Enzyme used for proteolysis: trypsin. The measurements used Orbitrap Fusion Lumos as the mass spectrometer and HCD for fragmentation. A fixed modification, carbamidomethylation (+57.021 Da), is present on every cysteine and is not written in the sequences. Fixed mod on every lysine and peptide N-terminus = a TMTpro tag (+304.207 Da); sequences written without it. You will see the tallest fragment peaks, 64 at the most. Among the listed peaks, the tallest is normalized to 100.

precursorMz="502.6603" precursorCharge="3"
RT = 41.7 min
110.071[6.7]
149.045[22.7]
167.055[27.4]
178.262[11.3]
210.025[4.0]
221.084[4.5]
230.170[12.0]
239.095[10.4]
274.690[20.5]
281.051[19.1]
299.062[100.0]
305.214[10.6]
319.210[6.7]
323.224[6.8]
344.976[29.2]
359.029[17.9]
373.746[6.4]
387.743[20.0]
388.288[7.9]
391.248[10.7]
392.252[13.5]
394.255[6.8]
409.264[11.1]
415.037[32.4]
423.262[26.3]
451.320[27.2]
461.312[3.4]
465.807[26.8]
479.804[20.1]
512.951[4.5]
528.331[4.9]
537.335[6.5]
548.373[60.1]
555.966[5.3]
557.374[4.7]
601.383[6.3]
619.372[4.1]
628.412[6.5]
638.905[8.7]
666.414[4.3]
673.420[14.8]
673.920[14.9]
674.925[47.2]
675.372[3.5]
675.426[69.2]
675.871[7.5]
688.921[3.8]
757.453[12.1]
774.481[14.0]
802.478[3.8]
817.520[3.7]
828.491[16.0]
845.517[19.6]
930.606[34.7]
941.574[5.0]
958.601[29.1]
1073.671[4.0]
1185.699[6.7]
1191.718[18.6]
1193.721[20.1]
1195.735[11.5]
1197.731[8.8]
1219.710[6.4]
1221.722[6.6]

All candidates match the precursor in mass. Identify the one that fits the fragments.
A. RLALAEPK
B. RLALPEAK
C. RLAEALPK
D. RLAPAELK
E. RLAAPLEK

Candidate C: RLAEALPK. Matching b and y ions: 8 for A, 4 for B, 12 for C, 4 for D and 4 for E.

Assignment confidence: very high
Interpreted peaks: y1 at 451.320; y2 at 548.373; y2 2+ at 274.690; b1 at 461.312; b3 2+ at 323.224; b4 at 774.481; b4 2+ at 387.743; b5 at 845.517; b5 2+ at 423.262; b6 at 958.601; b6 2+ at 479.804; b7 2+ at 528.331; b2-NH3 at 557.374; b3-NH3 at 628.412; b4-NH3 at 757.453; b5-NH3 at 828.491; b6-NH3 at 941.574; a5 at 817.520; a6 at 930.606; intact tag at 305.214